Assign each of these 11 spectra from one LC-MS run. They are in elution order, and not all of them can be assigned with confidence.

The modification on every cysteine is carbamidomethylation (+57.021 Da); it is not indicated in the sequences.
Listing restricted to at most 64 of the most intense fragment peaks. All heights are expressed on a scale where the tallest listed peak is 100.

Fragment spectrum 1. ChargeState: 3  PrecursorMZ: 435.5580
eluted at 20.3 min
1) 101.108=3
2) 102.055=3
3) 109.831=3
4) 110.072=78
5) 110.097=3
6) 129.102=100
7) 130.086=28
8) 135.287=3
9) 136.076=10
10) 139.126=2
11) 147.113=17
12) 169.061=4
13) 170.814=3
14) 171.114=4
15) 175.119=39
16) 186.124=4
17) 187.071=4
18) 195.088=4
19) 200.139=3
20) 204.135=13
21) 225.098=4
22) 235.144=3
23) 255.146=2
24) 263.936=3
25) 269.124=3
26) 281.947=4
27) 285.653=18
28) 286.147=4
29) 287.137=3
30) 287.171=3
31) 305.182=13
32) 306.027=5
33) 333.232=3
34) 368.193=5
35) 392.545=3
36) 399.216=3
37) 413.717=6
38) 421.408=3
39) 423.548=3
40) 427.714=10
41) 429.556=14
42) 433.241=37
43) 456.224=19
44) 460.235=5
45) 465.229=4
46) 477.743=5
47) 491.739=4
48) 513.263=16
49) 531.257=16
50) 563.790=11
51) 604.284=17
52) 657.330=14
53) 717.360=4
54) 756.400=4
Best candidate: EGAKYVSHGATGK
Chance of being right: 99%
Peak assignments: immonium K 101.108; a1 102.055; immonium H 110.072; y1-H2O 129.102; y1-NH3 130.086; immonium Y 136.076; y1 147.113; b2-H2O 169.061; y2-H2O 186.124; b2 187.071; int(HG) 195.088; int(AK) 200.139; y2 204.135; int(SH) 225.098; y6++ 285.653; int(GATG) 287.137; y3-H2O 287.171; y3 305.182; y12+++ 392.545; b8-H2O++ 427.714; p-H2O+++ 429.556; y5 433.241; b9-H2O++ 456.224; y9++ 460.235; b9++ 465.229; b10-H2O++ 491.739; b5-H2O 531.257; y7 657.330; b7-H2O 717.360; y8 756.400

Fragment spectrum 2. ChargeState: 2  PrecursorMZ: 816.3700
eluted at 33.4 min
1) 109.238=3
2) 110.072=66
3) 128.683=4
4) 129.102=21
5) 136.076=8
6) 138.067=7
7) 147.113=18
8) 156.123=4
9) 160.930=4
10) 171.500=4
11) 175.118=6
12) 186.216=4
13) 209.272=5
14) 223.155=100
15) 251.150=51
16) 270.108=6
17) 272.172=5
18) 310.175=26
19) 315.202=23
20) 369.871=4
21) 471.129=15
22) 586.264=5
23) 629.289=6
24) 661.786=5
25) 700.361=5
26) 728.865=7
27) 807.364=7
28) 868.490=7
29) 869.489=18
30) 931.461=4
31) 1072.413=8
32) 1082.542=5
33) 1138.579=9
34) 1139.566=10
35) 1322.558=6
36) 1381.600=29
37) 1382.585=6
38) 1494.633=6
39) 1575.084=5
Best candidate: HIGYDDSSKGFDYK
Chance of being right: 90%
Peak assignments: immonium H 110.072; y1-H2O 129.102; immonium Y 136.076; y1 147.113; a2 223.155; b2 251.150; y2 310.175; b5 586.264; y5 629.289; b12++ 661.786; p-H2O++ 807.364; y8 931.461; b12 1322.558; y12 1381.600

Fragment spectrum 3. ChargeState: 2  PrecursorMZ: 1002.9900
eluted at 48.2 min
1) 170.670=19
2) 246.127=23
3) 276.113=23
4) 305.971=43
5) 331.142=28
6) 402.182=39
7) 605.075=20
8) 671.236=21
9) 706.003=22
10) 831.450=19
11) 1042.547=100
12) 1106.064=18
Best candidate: CIGAIAM[+15.9949]TEPGAGSDLQGIK
Chance of being right: 60%
Peak assignments: a2 246.127; b3 331.142; b4 402.182; y11 1042.547

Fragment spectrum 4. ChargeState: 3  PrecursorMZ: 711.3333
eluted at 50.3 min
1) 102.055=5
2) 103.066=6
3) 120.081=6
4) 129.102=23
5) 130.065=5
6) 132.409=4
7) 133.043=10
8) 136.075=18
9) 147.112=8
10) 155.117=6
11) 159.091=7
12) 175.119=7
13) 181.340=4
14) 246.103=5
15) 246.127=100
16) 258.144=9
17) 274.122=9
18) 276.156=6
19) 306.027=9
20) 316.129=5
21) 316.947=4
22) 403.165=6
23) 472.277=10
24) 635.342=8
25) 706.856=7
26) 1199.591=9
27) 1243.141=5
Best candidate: CIEWMGGVGYTKDYPVEK
Chance of being right: 90%
Peak assignments: immonium E 102.055; y1-H2O 129.102; a1 133.043; immonium Y 136.075; y1 147.112; immonium W 159.091; a2 246.127; y2-H2O 258.144; b2 274.122; y2 276.156; int(EW) 316.129; b3 403.165; y4 472.277; y5 635.342; y13++ 706.856; y10 1199.591

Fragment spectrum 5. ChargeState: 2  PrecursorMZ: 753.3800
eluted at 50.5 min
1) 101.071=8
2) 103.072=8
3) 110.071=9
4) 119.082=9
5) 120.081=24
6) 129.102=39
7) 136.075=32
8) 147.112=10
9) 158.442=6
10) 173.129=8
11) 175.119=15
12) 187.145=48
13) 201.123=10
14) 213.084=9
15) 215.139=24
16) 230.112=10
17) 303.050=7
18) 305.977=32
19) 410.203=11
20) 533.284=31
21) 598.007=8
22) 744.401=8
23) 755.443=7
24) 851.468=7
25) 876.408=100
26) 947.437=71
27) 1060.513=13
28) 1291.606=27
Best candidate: TLSGSIAPMDVCVR
Chance of being right: 90%
Peak assignments: int(LS-CO) 173.129; y1 175.119; a2 187.145; int(LS) 201.123; b2 215.139; y4 533.284; y7 876.408; y8 947.437; y9 1060.513; y12 1291.606

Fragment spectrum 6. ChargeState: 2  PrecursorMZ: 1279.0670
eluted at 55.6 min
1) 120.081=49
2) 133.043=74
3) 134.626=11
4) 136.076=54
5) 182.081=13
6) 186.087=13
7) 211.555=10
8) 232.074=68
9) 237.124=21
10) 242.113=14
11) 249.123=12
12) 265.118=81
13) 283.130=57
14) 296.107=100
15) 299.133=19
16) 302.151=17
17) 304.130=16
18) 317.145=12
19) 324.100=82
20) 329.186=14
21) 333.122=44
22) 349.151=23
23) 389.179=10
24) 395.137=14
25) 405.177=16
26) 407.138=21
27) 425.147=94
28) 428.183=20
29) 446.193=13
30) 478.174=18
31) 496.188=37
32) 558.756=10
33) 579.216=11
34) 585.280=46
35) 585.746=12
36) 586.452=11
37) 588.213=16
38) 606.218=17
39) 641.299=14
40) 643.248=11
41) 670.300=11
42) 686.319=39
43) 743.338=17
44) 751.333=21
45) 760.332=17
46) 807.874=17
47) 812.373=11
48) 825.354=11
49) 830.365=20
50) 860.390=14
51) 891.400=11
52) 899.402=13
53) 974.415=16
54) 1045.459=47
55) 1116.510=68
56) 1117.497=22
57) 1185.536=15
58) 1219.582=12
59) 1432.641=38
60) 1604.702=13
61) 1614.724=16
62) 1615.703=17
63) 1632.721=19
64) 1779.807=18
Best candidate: GQYVHTGSSGAASTQSLFTACYTY
Chance of being right: 99%
Peak assignments: immonium F 120.081; immonium C(cam) 133.043; immonium Y 136.076; y1 182.081; b2 186.087; int(AC) 232.074; int(FT) 249.123; y2-H2O 265.118; y2 283.130; int(CY-CO) 296.107; int(STQ-H2O) 299.133; int(STQ) 317.145; int(CY) 324.100; int(TAC) 333.122; b3 349.151; int(ACY) 395.137; int(CYT-H2O) 407.138; int(CYT) 425.147; y3-H2O 428.183; y3 446.193; b12++ 558.756; b5 585.280; y4-H2O 588.213; y4 606.218; b6 686.319; b7 743.338; b16-H2O++ 751.333; b16++ 760.332; b17-H2O++ 807.874; b8-H2O 812.373; b8 830.365; b9-H2O 899.402; b10 974.415; b11 1045.459; b12 1116.510; b13-H2O 1185.536; b15 1432.641; b17-H2O 1614.724; b17-NH3 1615.703; b18 1779.807

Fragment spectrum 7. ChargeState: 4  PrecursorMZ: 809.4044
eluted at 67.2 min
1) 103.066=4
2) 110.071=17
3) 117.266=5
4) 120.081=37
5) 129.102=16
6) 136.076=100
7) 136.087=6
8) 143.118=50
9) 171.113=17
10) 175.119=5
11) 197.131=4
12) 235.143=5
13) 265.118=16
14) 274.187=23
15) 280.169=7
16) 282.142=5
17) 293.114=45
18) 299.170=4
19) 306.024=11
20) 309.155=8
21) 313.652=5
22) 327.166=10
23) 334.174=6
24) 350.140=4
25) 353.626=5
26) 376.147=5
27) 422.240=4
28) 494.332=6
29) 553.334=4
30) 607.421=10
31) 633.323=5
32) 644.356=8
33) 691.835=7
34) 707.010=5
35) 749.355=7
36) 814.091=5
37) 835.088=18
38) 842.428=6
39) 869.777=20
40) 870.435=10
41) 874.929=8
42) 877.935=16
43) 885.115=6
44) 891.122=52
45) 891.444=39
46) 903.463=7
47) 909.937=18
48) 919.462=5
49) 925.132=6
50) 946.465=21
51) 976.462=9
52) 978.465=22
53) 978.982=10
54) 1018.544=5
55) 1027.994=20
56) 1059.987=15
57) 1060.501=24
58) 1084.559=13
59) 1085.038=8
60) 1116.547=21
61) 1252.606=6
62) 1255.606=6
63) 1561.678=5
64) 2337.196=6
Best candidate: GIYETPAGTILYHAHLDIEAFTM[+15.9949]DREVR
Chance of being right: 90%
Peak assignments: immonium H 110.071; immonium F 120.081; immonium Y 136.076; a2 143.118; b2 171.113; y1 175.119; int(YE-CO) 265.118; y2 274.187; y4++ 280.169; int(YE) 293.114; int(TPAG) 327.166; b3 334.174; int(PAGTIL) 553.334; y11++ 691.835; y17+++ 707.010; y12++ 749.355; y21+++ 835.088; y23+++ 891.122; y15++ 909.937; y16++ 978.465; y17++ 1059.987; y18++ 1116.547

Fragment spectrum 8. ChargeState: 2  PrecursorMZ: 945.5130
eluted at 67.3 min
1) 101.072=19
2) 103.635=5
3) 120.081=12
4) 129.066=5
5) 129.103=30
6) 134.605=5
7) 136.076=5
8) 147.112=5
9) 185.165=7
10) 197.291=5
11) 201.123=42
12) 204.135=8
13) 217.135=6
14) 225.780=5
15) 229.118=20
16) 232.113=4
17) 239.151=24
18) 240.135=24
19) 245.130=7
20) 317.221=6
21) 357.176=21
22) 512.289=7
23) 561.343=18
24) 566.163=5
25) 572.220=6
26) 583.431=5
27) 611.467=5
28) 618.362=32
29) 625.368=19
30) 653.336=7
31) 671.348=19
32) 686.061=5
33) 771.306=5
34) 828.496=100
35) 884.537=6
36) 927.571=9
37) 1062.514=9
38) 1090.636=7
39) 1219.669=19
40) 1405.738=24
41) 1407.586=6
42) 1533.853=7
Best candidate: DIQKWEYVPLGPFLGK
Chance of being right: 99%
Peak assignments: immonium Q 101.072; immonium F 120.081; y1-H2O 129.103; immonium Y 136.076; y1 147.112; a2 201.123; y2 204.135; int(PF-CO) 217.135; b2 229.118; int(PF) 245.130; y3 317.221; b3 357.176; int(PLGPF) 512.289; y5 561.343; y6 618.362; int(PLGPFL) 625.368; b5-H2O 653.336; b5 671.348; y8 828.496; y9 927.571; b8 1062.514; y10 1090.636; y11 1219.669; y12 1405.738; y13 1533.853

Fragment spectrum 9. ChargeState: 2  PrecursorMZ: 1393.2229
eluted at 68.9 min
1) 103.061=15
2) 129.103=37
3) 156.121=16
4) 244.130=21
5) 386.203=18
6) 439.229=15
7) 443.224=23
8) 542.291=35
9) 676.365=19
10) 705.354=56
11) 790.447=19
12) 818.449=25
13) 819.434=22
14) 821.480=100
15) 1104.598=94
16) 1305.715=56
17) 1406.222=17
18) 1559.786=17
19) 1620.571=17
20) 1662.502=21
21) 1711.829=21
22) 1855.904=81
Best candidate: AADKGVYIIGSSGFDSIPADLGVIYTR
Chance of being right: 90%
Peak assignments: int(DK) 244.130; b4 386.203; y3 439.229; b5 443.224; b6 542.291; b7 705.354; y7 821.480; y10 1104.598

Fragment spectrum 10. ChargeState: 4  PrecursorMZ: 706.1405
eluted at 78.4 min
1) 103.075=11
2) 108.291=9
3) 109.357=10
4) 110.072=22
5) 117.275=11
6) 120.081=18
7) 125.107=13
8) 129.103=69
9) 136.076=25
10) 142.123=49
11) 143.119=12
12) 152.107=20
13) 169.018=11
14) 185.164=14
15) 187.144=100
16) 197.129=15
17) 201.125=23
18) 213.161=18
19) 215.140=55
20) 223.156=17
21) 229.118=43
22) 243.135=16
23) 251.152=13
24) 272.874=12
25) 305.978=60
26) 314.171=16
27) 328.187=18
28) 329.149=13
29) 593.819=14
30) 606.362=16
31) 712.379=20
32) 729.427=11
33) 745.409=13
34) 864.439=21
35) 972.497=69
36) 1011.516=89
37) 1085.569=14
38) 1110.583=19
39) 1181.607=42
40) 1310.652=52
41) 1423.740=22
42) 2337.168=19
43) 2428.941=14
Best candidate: LTSSVKELGGVDLVIEAVFEEMSLKK
Chance of being right: 90%
Peak assignments: immonium F 120.081; y1-H2O 129.103; int(LV-CO) 185.164; a2 187.144; b2-H2O 197.129; int(SL) 201.125; int(LV) 213.161; b2 215.140; int(DL) 229.118; int(EL) 243.135; int(IEA) 314.171; int(VDL) 328.187; b12++ 593.819; y5 606.362; y12++ 712.379; b7 745.409; y7 864.439; y8 1011.516; y9 1110.583; y10 1181.607; y11 1310.652; y12 1423.740

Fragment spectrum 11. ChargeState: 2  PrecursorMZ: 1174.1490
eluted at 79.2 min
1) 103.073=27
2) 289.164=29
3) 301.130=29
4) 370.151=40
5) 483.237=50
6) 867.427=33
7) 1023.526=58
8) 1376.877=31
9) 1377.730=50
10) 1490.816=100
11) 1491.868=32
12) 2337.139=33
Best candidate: NWSLIGSVLGALIGVAGSTYVNR
Chance of being right: 90%
Peak assignments: y2 289.164; b2 301.130; b3-H2O 370.151; b4-H2O 483.237; y8 867.427; y10 1023.526; y14 1377.730; y15 1490.816

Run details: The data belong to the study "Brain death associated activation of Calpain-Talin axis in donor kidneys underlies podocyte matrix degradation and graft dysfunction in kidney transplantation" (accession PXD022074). Material from Homo sapiens was analysed. Sample conditions: run type: fraction series; material: kidney cortex biopsy, pooled; fraction: gel slice 15. enzyme=trypsin. The data come from Q Exactive HF.